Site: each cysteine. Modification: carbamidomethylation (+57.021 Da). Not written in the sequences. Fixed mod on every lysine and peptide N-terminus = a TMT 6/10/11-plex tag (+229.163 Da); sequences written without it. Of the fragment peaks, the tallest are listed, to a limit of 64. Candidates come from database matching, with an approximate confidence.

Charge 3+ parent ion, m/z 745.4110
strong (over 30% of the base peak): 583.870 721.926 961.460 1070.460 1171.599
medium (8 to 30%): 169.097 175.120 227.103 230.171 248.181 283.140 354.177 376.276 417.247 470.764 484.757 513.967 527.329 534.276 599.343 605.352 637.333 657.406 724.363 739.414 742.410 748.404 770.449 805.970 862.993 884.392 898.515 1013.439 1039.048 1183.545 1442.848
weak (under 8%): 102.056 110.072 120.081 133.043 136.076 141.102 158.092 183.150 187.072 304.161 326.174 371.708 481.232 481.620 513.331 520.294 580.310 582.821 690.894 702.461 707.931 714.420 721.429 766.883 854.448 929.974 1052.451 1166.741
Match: unidentified
Measured neutral mass: 2233.211 Da

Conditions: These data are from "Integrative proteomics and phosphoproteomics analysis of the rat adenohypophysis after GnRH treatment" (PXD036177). This one is from Rattus norvegicus. Sample details: material: adenohypophysis; multiplexed conditions: negative control and GnRH (gonadorelin) treated. For digestion, trypsin was used. Setup: Q Exactive HF, HCD.